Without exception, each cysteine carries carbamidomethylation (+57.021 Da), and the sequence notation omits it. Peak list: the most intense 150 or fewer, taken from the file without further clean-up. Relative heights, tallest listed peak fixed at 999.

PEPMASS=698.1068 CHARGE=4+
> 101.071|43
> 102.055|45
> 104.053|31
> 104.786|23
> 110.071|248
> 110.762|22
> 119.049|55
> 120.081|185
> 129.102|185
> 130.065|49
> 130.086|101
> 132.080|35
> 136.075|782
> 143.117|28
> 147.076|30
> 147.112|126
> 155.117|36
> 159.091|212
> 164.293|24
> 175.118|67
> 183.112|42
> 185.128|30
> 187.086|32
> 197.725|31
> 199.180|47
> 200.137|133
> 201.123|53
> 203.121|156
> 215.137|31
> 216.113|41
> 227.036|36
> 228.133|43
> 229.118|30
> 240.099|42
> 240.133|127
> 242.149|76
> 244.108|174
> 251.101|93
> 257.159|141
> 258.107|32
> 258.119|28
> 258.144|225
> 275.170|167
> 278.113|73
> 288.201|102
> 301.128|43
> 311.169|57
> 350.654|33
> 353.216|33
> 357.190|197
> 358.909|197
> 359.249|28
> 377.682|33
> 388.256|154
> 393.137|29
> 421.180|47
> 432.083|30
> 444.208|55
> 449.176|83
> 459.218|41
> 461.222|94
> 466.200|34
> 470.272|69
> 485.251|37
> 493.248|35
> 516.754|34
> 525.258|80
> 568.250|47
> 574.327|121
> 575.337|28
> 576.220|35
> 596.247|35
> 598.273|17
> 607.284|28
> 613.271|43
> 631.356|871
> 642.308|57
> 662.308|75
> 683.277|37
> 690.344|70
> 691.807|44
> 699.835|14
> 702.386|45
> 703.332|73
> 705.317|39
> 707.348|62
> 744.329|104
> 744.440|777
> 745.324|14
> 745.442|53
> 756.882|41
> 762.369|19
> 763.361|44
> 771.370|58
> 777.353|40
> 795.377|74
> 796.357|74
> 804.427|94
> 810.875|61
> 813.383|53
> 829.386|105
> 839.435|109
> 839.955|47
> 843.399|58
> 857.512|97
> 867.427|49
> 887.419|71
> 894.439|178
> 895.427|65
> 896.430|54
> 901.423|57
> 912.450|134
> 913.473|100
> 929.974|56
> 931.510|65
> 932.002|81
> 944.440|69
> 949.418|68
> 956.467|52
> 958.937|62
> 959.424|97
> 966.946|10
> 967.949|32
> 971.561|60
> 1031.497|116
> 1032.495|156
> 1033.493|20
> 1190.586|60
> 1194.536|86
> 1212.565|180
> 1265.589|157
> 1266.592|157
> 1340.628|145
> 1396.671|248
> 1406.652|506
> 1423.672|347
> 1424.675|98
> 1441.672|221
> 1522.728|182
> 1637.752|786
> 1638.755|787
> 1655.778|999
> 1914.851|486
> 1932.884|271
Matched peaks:
147.112 → y1 +K
275.170 → y2 +Q
388.256 → y3 +L
574.327 → y4 +W
631.356 → y5 +G
744.440 → y6 +L
857.512 → y7 +I
971.561 → y8 +N
258.107 → b2 +QE
466.200 → b4 +AH
613.271 → b5 +F
350.654 → b6 2+ +S
813.383 → b7 +L
912.450 → b8 +V
525.258 → b9 2+ +H
1212.565 → b10 +Y
642.308 → b11 2+ +A
1340.628 → b12 +G
1441.672 → b13 +T
1655.778 → b15 +VD
1932.884 → b17 +YN
966.946 → b17 2+
129.102 → y1-H2O
130.086 → y1-NH3
257.159 → y2-H2O
258.144 → y2-NH3
240.099 → b2-H2O
449.176 → b4-NH3
596.247 → b5-NH3
683.277 → b6-NH3
795.377 → b7-H2O
796.357 → b7-NH3
894.439 → b8-H2O
895.427 → b8-NH3
1031.497 → b9-H2O
1032.495 → b9-NH3
516.754 → b9-NH3 2+
598.273 → b10-NH3 2+
1265.589 → b11-H2O
1266.592 → b11-NH3
662.308 → b12-NH3 2+
1423.672 → b13-H2O
1522.728 → b14-H2O
762.369 → b14-NH3 2+
1637.752 → b15-H2O
901.423 → b16-NH3 2+
1914.851 → b17-H2O
101.071 → a1
183.112 → int SL-H2O
200.137 → int NI-CO
201.123 → int SL
216.113 → int GW-CO
228.133 → int NI
242.149 → int LQ
244.108 → int GW
278.113 → int YN
301.128 → int HY
357.190 → int LGW
393.137 → int DYN
470.272 → int ILGW
485.251 → int HFSL
102.055 → immonium E
110.071 → immonium H
120.081 → immonium F
136.075 → immonium Y
159.091 → immonium W
745.442 → y6 iso1
896.430 → b8-NH3 iso1
1033.493 → b9-NH3 iso1
1424.675 → b13-H2O iso1
1638.755 → b15-H2O iso1
Interpretation: QEAHFSLVHYAGTVDYNILGWLQK, 0.99
Chemical formula: C130H189N33O36
Theoretical neutral mass: 2788.3973 Da
Intensity explained: 72%
Bonds covered: 20 of 23
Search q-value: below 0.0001
Protein match: Myosin-7 (Myh7, Q91Z83)
Position in protein: 573-596
Protein's organism: Mus musculus
Measured neutral mass: 2788.398 Da

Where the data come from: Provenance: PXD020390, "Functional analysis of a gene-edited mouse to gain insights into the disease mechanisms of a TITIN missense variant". Sampled organism(s): Mus musculus. Conditions of this sample: material: heart. Cleaved with trypsin. Instrument used: Q Exactive.